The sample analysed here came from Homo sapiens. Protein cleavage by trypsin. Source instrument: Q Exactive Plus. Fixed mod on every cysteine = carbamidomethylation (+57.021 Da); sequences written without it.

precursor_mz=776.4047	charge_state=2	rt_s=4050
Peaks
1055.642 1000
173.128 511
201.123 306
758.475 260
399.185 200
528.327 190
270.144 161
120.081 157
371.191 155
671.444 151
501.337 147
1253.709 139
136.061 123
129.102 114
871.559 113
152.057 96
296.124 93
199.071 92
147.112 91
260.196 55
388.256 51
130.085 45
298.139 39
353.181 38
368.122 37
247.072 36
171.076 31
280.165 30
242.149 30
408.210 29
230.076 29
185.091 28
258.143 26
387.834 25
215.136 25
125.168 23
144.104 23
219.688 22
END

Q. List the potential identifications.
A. TVS(+79.97)EPSLSGLLQIK (very high)

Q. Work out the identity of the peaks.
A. 147.112 = y1; 260.196 = y2; 388.256 = y3; 501.337 = y4; 671.444 = y6; 758.475 = y7; 871.559 = y8; 1055.642 = y10; 528.327 = y10²⁺; 201.123 = b2; 368.122 = b3; 129.102 = y1-H2O; 130.085 = y1-NH3; 1253.709 = y12-H3PO4; 270.144 = b3-H3PO4; 399.185 = b4-H3PO4; 173.128 = a2; 185.091 = internal-PS; 242.149 = internal-LQ; 258.143 = internal-LSG